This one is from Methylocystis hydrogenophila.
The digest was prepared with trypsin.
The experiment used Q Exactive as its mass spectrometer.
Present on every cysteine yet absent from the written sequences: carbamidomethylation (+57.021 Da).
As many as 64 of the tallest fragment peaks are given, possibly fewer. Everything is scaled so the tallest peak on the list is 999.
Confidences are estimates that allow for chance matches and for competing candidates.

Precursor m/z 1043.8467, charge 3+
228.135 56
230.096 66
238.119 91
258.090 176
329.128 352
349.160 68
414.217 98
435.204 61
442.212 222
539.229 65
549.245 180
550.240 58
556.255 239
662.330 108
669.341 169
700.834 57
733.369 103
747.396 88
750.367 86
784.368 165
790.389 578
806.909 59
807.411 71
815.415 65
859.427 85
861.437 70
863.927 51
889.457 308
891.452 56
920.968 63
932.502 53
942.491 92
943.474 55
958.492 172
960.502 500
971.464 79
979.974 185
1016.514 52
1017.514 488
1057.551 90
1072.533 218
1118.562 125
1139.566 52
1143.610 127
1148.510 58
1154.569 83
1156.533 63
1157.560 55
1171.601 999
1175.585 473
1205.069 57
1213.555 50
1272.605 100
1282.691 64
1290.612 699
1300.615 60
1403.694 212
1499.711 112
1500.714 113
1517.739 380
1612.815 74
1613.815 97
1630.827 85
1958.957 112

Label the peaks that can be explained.
mz,ion
228.135,internal IN
230.096,internal PC-CO
258.090,internal PC
329.128,internal PCA
349.160,b3
414.217,internal NWL
435.204,y3
442.212,internal PCAI
549.245,y4
556.255,internal PCAIN
662.330,y5
669.341,internal PCAINI
733.369,y6
750.367,b14(2+)
790.389,y7
806.909,b15(2+)
807.411,y16-NH3(2+)
859.427,b7
863.927,b16(2+)
889.457,y8
942.491,y9-H2O
943.474,y9-NH3
958.492,b8
960.502,y9
971.464,y19-NH3(2+)
979.974,y19(2+)
1017.514,y10
1072.533,b10
1118.562,y11
1143.610,a11
1154.569,b11-NH3
1157.560,y12-H2O
1171.601,b11
1175.585,y12
1272.605,y13-H2O
1290.612,y13
1403.694,y14
1499.711,b14
1500.714,y15-NH3
1517.739,y15
1612.815,b15
1613.815,y16-NH3
1630.827,y16
1958.957,y19

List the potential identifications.
NPHPNWLVGGVPCAINIDGTGAVGAINMER
Posterior probability: 0.99

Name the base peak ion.
The ion at m/z 1171.601 is b11, corresponding to the first 11 residues (NPHPNWLVGGV), charge 1+.

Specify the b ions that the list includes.
b3, b7, b8, b10, b11, b14, b15 and b16.